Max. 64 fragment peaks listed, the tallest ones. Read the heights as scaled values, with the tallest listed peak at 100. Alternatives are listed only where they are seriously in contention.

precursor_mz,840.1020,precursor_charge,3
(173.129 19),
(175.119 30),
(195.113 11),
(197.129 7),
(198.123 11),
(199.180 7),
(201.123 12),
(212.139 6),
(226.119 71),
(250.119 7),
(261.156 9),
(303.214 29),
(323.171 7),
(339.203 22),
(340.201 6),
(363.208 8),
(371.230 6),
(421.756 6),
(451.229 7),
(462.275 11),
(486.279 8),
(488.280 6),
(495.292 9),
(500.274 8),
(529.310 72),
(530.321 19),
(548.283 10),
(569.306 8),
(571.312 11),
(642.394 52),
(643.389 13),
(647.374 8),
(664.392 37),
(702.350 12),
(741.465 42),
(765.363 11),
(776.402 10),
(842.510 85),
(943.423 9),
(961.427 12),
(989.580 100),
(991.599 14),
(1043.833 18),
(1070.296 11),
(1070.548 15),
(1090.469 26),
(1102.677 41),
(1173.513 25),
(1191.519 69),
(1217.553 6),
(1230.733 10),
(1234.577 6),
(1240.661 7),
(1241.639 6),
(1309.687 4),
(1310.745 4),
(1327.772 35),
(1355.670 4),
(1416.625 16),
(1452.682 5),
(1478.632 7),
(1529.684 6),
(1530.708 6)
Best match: KIEEAMDGSETPQLFTVLPEKR
Certainty: near certain, 99%
Mods: none | Molecular formula: C110H180N28O37S | Monoisotopic mass: 2517.2785 Da | Error: +2.3 ppm | Explained intensity: 76% | Bond coverage: 16 of 21 | Precursor neutral mass: 2517.284 Da
Ion assignments:
internal TV-CO: 173.129
y1+: 175.119
internal PQ-CO: 198.123
internal TV: 201.123
internal PQ: 226.119
y2+: 303.214
internal PQL: 339.203
b3+: 371.230
y7++: 421.756
y8++: 495.292
b4+: 500.274
y4+: 529.310
b5+: 571.312
y5+: 642.394
y11++: 664.392
b6+: 702.350
y6+: 741.465
b14++: 765.363
y7+: 842.510
b9-H2O+: 943.423
b9+: 961.427
y8+: 989.580
b10+: 1090.469
y9+: 1102.677
b11-H2O+: 1173.513
b11+: 1191.519
y10+: 1230.733
y11-NH3+: 1310.745
y11+: 1327.772
b13+: 1416.625

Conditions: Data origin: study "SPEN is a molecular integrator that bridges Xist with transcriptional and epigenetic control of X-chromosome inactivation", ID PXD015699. The biological source of the sample is Mus musculus. Sample conditions: material: nuclear extract; extract: GFP-trap immunoprecipitate. Digestion enzyme: trypsin. Mass spectrometer: Q Exactive HF-X. Fragmentation method: HCD.